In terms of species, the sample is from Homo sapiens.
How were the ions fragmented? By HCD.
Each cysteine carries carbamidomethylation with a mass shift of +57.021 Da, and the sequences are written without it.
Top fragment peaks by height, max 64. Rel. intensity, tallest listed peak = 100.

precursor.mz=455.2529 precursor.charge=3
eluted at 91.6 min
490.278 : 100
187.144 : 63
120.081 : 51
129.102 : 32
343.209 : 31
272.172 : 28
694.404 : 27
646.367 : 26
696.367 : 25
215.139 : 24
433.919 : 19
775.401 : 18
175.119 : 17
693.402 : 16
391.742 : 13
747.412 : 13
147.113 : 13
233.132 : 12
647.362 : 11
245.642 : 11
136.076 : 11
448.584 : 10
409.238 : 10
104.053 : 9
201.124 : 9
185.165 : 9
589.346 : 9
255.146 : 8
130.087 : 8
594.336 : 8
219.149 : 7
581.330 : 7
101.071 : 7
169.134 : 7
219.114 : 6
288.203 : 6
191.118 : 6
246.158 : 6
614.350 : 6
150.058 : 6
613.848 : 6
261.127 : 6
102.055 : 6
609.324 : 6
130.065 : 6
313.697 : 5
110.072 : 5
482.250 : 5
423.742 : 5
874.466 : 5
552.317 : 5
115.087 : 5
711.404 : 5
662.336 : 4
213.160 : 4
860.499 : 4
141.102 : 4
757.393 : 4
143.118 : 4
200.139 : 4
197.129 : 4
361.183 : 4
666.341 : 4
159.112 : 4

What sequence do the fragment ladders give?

The precursor ion at m/z 455.2529 carries charge 3+, so its neutral mass is 1362.737 Da.

y ions read from the C-terminal end; the starting point is water plus a proton (19.018):
y1 175.119: +156.101 = R
y2 272.172: +97.053 = P
y3 343.209: +71.037 = A
y4 490.278: +147.069 = F
y5 589.346: +99.068 = V
y6 646.367: +57.021 = G
y7 747.412: +101.045 = T
y8 860.499: +113.087 = L/I
Final y -> MH+: 503.25 = a gap, not read here

b series, N-terminal end first, starting from the mass of a proton (1.007):
b2 261.127: +260.120 = possibly L/I + M(+15.99), or P + Y (order not shown)
b 775.401: +514.274 = a gap, not read here
b 874.466: +99.065 = V

b 261.127 plus y 860.499 differs from the neutral mass plus two protons by 243.13 = possibly D + K, or R + S (order not shown)

The steps fix [260.120 Da][243.13 Da]LTGVFAPR, where a mass stands for residues that they leave open. L stands for leucine or isoleucine, which have the same mass.

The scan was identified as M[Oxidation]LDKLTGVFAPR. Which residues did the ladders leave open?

- M[Oxidation]L: calculated 260.119, observed 260.120
- DK: calculated 243.122, observed 243.13
The whole peptide comes to 1362.733 Da, against 1362.737 measured.

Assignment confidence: secure
Peak assignments: y4 at 490.28, internal-LT-CO at 187.14, imm(F) at 120.08, y3 at 343.21, y2 at 272.17, y6 at 646.37, internal-LT at 215.14, p-CH4SO+++ at 433.92, b7 at 775.40, y1 at 175.12, y7 at 747.41, a2 at 233.13, y4++ at 245.64, imm(M) at 104.05, y5 at 589.35, y2-NH3 at 255.15, internal-FA at 219.11, internal-FA-CO at 191.12, b2 at 261.13, b8 at 874.47, y10++ at 552.32, b7-CH4SO at 711.40, y8 at 860.50, b7-H2O at 757.39, b2-CH4SO at 197.13